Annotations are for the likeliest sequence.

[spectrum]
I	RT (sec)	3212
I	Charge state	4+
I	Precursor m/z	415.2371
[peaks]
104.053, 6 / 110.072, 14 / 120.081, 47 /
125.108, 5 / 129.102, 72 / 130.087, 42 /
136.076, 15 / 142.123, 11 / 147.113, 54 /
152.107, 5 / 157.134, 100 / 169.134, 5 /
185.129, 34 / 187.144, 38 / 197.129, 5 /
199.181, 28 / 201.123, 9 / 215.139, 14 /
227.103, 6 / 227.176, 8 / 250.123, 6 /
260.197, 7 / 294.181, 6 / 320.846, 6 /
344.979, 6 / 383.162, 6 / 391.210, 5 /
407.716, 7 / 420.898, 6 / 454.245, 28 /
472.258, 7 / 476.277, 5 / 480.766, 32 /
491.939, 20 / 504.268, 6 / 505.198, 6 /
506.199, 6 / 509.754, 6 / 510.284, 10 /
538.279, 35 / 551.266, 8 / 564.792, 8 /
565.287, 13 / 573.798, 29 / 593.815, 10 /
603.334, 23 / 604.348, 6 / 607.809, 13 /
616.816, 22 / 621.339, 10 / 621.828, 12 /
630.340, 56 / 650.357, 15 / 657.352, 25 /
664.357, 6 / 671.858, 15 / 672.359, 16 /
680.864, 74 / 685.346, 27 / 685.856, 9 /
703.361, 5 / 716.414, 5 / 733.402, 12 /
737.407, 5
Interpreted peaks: 129.102: y1-18, 130.087: y1-17, 147.113: y1, 157.134: a2, 185.129: b2, 187.144: internal-LT-28, 197.129: internal-LT-18, 199.181: internal-LL-28, 201.123: internal-SL, 215.139: internal-LT, 227.176: internal-LL, 260.197: y2, 320.846: y8^3+, 454.245: y12^3+, 476.277: y4, 480.766: y8^2+, 491.939: y13^3+, 538.279: y9^2+, 564.792: y10-18^2+, 565.287: y10-17^2+, 573.798: y10^2+, 621.339: y11-18^2+, 621.828: y11-17^2+, 630.340: y11^2+, 671.858: y12-18^2+, 672.359: y12-18^2+ iso1, 680.864: y12^2+, 737.407: y13^2+
Sequence: ALLTLADGRRDESLK, high, 99%
Monoisotopic mass: 1656.9159 Da | Matched intensity: 67% | Bonds covered: 9 of 14 | Species: Mus musculus | Precursor neutral mass: 1656.919 Da

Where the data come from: The material is from Mus musculus. Sample details: strain: C57BL/10J; extract: SDS lysate, MED FASP LysC and trypsin digest. Digest: trypsin. Precursors were fragmented using HCD; instrument: Q Exactive HF.